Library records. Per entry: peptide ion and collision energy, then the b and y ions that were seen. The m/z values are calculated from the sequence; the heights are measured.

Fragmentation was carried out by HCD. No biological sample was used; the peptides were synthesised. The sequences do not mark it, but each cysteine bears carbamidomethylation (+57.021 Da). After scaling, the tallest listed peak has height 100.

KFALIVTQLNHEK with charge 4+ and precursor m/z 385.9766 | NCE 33
147.113[49] y1
276.155[9] y2
347.208[23] b3
384.704[5] y6²⁺
413.214[30] y3
435.227[40] y7²⁺
460.292[100] b4
527.257[30] y4
573.376[42] b5
640.341[55] y5
768.400[22] y6
869.448[26] y7

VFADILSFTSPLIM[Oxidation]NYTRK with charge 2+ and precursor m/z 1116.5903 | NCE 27
247.144[33] b2
303.214[6] y2
318.181[10] b3
404.262[10] y3
433.208[77] b4
546.292[65] b5
567.325[9] y4
576.316[4] y9²⁺
659.376[32] b6
670.356[3] y11²⁺
681.368[16] y5
743.890[5] y12²⁺
746.408[12] b7
787.406[16] y13²⁺
828.403[26] y6
843.948[25] y14²⁺
893.477[11] b8
900.490[23] y15²⁺
941.487[11] y7
958.003[13] y16²⁺
993.522[23] y17²⁺
994.524[9] b9
1054.571[6] y8
1067.056[12] y18²⁺
1081.556[5] b10
1151.624[100] y9
1238.656[72] y10
1339.704[91] y11
1404.777[4] b13
1486.772[54] y12
1573.804[98] y13
1686.888[55] y14
1799.972[4] y15

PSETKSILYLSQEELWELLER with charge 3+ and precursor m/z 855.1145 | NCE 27
175.119[16] y1
185.092[4] b2
304.162[22] y2
314.135[4] b3
415.182[5] b4
417.246[24] y3
510.274[8] b9²⁺
530.330[26] y4
543.277[8] b5
566.816[10] b10²⁺
610.332[5] b11²⁺
630.309[5] b6
659.372[43] y5
672.843[4] y10²⁺
674.361[13] b12²⁺
716.359[8] y11²⁺
738.883[19] b13²⁺
743.393[12] b7
803.404[32] b14²⁺
845.452[82] y6
854.433[8] y13²⁺
856.477[100] b8
859.946[9] b15²⁺
952.986[7] b16²⁺
958.536[31] y7
1011.033[5] y16²⁺
1019.541[24] b9
1087.578[39] y8
1125.604[5] y18²⁺
1132.625[22] b10
1216.621[27] y9
1219.657[8] b11
1344.679[11] y10
1431.711[16] y11

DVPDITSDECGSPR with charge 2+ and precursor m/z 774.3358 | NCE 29
175.119[1] y1
215.103[5] b2
272.172[7] y2
312.155[1] b3
359.204[2] y3
416.225[5] y4
504.706[1] y9²⁺
540.266[2] b5
561.248[2] y10²⁺
576.256[6] y5
641.314[1] b6
667.288[100] y12²⁺
705.298[9] y6
716.822[1] y13²⁺
820.325[9] y7
907.357[29] y8
972.416[1] b9
1008.405[48] y9
1121.489[15] y10
1236.516[11] y11
1333.569[12] y12

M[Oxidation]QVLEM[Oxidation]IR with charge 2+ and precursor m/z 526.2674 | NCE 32
175.119[51] y1
276.101[64] b2
288.203[49] y2
339.186[4] y5²⁺
375.170[52] b3
388.720[1] y6²⁺
435.238[19] y3
488.254[4] b4
564.281[42] y4
677.365[100] y5
776.433[70] y6
904.492[9] y7

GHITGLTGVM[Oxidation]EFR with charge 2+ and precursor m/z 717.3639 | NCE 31
175.119[3] y1
195.088[100] b2
290.166[4] b6²⁺
308.172[44] b3
322.187[7] y2
409.219[12] b4
451.230[1] y3
466.241[7] b5
579.325[9] b6
598.265[3] y4
680.373[4] b7
688.853[4] y12²⁺
697.334[1] y5
737.394[1] b8
754.355[10] y6
836.462[1] b9
855.403[15] y7
968.487[4] y8
983.498[1] b10
1025.508[20] y9
1112.541[1] b11
1126.556[45] y10
1239.640[21] y11

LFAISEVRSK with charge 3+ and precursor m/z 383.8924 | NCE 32
147.113[12] y1
234.145[3] y2
245.161[3] y4²⁺
261.160[11] b2
332.197[3] b3
353.198[15] y6²⁺
390.246[4] y3
409.740[17] y7²⁺
445.259[14] y8²⁺
489.314[20] y4
518.793[8] y9²⁺
618.357[14] y5
705.389[100] y6
818.473[18] y7
889.510[6] y8

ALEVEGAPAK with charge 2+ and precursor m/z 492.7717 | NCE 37
147.113[16] y1
185.128[40] b2
218.150[10] y2
314.171[11] b3
315.203[100] y3
386.240[7] y4
413.239[1] b4
443.261[23] y5
572.304[23] y6
671.372[21] y7
800.415[20] y8
913.499[1] y9